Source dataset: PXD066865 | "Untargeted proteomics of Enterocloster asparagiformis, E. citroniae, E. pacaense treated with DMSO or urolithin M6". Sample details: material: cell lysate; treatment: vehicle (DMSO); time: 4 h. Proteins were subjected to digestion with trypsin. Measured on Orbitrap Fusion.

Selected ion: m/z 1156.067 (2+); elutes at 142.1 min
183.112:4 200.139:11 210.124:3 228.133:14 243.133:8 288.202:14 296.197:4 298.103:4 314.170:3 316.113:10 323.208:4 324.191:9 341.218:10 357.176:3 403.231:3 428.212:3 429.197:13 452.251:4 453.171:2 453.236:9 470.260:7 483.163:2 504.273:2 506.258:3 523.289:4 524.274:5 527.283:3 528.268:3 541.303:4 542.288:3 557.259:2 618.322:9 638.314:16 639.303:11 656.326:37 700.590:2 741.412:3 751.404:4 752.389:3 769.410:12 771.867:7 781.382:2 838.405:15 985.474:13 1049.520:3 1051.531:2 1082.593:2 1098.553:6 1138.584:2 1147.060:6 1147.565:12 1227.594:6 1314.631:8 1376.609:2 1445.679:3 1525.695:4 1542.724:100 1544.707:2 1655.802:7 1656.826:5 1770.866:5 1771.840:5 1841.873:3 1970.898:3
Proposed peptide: QVIEADIPMSELFGYNTDLR (confidence 0.99)
Modified residues: none
Elemental formula: C102H159N25O34S
Matched intensity: 87%
Cleavages seen: 17 of 19
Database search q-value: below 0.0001
Observed mass: 2310.119 Da
Peak labels: a2 200.139, b2-H2O 210.124, b2 228.133, internal IE 243.133, y2 288.202, internal EAD-H2O 298.103, internal IEA 314.170, internal EAD 316.113, b3-H2O 323.208, b3-NH3 324.191, b3 341.218, y3 403.231, internal IEAD 429.197, b4-H2O 452.251, b4-NH3 453.236, b4 470.260, y4 504.273, b5-H2O 523.289, b5-NH3 524.274, b5 541.303, y5 618.322, b6-H2O 638.314, b6-NH3 639.303, b6 656.326, a7 741.412, b7-H2O 751.404, b7-NH3 752.389, b7 769.410, y13++ 771.867, y6 781.382, y7 838.405, y8 985.474, y9 1098.553, precursor-H2O++ 1147.060, precursor-NH3++ 1147.565, y10 1227.594, y11 1314.631, y12 1445.679, y13-NH3 1525.695, y13 1542.724, y14 1655.802, y16 1841.873, y17 1970.898